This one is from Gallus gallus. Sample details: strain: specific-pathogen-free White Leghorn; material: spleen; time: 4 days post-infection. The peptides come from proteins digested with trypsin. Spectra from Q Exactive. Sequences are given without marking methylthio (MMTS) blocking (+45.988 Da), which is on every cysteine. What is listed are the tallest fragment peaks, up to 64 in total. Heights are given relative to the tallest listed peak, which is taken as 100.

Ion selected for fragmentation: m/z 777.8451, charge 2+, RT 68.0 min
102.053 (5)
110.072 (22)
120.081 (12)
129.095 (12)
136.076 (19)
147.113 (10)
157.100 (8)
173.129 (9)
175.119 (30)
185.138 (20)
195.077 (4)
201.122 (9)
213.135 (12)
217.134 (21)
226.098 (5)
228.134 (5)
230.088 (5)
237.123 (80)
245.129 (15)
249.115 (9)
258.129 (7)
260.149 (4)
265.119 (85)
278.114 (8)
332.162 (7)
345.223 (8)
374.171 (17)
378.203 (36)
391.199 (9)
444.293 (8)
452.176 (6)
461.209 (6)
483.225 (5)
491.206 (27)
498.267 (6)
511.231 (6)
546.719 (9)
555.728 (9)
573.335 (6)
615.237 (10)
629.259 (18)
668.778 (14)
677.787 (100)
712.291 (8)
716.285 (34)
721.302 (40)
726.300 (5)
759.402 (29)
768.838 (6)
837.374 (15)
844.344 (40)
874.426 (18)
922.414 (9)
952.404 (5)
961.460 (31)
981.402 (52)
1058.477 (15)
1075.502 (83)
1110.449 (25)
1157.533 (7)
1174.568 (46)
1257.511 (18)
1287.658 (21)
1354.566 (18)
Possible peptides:
1) ISPFEHQTYCQR (firm)
Modifications: only the fixed ones | Theoretical neutral mass: 1553.6755 Da | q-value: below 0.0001 | Source protein: mitogen-activated protein kinase (MAPK3, A0A8V1A4Q4) | Residues: 117-128 | Protein's organism: Gallus gallus | Precursor neutral mass: 1553.676 Da | Order not fixed by the main ion series: C10-Q11
Assigned peaks:
imm H: 110.072
imm F: 120.081
imm Y: 136.076
a2+: 173.129
y1+: 175.119
b2+: 201.122
internal PF-CO: 217.134
internal PF: 245.129
internal SPF: 332.162
internal PFE: 374.171
y3+: 452.176
y7++: 491.206
internal PFEH: 511.231
y8-H2O++: 546.719
y8++: 555.728
y4+: 615.237
y9++: 629.259
y10-H2O++: 668.778
y10++: 677.787
y11-H2O++: 712.291
y5+: 716.285
y11++: 721.302
parent-H2O++: 768.838
y6+: 844.344
y7+: 981.402
y8+: 1110.449
y9+: 1257.511
y10+: 1354.566
Likely interfering peptide: TYLVNSDGEEVAVR/2 at m/z 776.39, with b2+ 265.119, y3+ 345.223, b3+ 378.203, y4+ 444.293, y5+ 573.335, y7+ 759.402, y8+ 874.426, y9+ 961.460, y10+ 1075.502, y11+ 1174.568, y12+ 1287.658